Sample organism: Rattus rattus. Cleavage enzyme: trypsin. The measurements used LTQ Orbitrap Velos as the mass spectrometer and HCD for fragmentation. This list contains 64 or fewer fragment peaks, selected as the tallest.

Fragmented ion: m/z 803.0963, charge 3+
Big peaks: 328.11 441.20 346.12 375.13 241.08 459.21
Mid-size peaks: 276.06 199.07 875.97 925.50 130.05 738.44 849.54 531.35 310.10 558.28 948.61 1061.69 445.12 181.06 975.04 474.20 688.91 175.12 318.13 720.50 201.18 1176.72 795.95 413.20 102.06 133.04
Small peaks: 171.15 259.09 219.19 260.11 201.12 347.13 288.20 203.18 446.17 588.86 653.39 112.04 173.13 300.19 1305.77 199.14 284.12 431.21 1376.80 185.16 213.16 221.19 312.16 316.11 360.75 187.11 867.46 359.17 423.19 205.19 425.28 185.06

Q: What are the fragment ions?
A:
y1+ +R	175.12
y2+ +L	288.20
y3+ +K(itraq8)	720.50
y3++	360.75
y4+ +E	849.54
y4++	425.28
y5+ +V	948.61
y6+ +L	1061.69
y6++	531.35
y7+ +D	1176.72
y7++	588.86
y8+ +E	1305.77
y8++	653.39
y9+ +A	1376.80
y9++	688.91
y10++ +V	738.44
y11++ +D	795.95
y12++ +C(cam)	875.97
y13++ +V	925.50
y14++ +V	975.04
b1+ +(ac)-S	130.05
b2+ +E	259.09
b3+ +S	346.12
b4+ +L	459.21
b5+ +V	558.28
y12-NH3++	867.46
b2-H2O+	241.08
b3-H2O+	328.11
b4-H2O+	441.20
a1+	102.06
a3+	318.13
a4+	431.21
VV-CO internal	171.15
SL-CO internal	173.13
LV-CO internal	185.16
VV internal	199.14
SL internal	201.12
LV internal	213.16
VC(cam) internal	260.11
C(cam)D internal	276.06
SLV internal	300.19
AED internal	316.11
VVC(cam) internal	359.17
VC(cam)D internal	375.13
C(cam)DVA internal	446.17
VVC(cam)D internal	474.20
imm(C(cam))	133.04
b3+ isotope	347.13

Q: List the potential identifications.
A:
1. (ac)-SESLVVC(cam)DVAEDLVEK(itraq8)LR, 99%

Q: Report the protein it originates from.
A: Glia maturation factor beta (Gmfb, Q63228, Rattus norvegicus), residues 2 to 19.

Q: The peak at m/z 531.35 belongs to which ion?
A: It is y6++ at m/z 531.35: the last 6 residues (LVEKLR), charge 2+.

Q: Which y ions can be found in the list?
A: y1, y2, y3, y4, y5, y6, y7, y8, y9, y10, y11, y12, y13 and y14.

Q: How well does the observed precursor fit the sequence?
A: Error in ppm: +2.1 (calculated m/z 803.0946).